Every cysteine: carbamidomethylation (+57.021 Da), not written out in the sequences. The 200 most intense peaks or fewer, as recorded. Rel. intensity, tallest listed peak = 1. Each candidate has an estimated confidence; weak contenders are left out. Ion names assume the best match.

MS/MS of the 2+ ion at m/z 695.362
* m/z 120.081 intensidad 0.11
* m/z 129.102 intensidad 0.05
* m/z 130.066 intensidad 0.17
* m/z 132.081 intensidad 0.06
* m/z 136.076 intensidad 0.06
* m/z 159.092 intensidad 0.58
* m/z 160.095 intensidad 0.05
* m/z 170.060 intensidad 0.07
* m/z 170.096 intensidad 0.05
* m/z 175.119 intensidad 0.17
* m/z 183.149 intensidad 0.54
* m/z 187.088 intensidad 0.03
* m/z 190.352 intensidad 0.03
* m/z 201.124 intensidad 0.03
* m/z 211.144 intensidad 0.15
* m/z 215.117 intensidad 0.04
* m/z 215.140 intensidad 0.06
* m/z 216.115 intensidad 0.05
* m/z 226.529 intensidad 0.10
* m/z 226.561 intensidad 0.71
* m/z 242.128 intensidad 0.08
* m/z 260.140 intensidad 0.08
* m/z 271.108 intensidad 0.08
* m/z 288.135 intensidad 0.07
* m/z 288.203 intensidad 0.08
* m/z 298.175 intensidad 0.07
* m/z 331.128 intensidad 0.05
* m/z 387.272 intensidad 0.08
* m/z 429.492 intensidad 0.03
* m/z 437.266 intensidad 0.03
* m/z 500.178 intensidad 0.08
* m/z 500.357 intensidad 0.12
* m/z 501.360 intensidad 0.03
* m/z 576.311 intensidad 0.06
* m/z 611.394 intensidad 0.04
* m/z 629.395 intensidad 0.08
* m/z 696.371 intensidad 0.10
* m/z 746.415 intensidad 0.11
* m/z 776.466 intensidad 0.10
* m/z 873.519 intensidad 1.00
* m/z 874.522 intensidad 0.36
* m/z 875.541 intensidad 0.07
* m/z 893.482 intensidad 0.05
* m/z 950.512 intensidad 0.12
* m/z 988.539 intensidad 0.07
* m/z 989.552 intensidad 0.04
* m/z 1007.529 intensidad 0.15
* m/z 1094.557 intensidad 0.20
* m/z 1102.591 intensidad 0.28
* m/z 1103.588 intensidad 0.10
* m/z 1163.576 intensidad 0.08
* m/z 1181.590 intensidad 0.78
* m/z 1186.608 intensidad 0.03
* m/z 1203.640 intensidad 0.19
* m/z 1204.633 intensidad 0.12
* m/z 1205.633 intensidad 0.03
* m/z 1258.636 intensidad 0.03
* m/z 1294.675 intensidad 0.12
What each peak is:
* 120.081 = immonium F
* 159.092 = immonium W
* 160.095 = immonium W iso1
* 175.119 = y1
* 260.140 = a2
* 288.135 = b2
* 288.203 = y2
* 331.128 = TND internal
* 387.272 = y3
* 437.266 = y7(2+)
* 500.178 = b4-NH3
* 500.357 = y4
* 501.360 = y4 iso1
* 611.394 = y5-H2O
* 629.395 = y5
* 776.466 = y6
* 873.519 = y7
* 874.522 = y7 iso1
* 988.539 = y8
* 1102.591 = y9
* 1103.588 = y9 iso1
* 1186.608 = y10-NH3
* 1203.640 = y10
* 1204.633 = y10 iso1
* 1205.633 = y10 iso2
Leading candidate: WTNDPFELVIR (confident)
Bonds covered: 10 of 10
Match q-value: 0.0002
Protein: Dipeptidase PepV (CBS1_03645, A0ABX5QR39)
Location: 100-110
Organism: Fervidobacterium changbaicum
Neutral mass: 1388.709 Da
Order not fixed by the main ion series: none

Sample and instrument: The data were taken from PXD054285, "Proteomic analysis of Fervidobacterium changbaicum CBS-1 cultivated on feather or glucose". Source species: Fervidobacterium changbaicum. Comparative shotgun proteomics of the thermophilic bacterium Fervidobacterium changbaicum CBS-1 grown anaerobically on chicken feather or glucose as sole carbon source. Cellular proteome and exoproteome were analysed to find enzymes involved in feather keratin degradation. Protease used: trypsin. The data come from Orbitrap Exploris 480.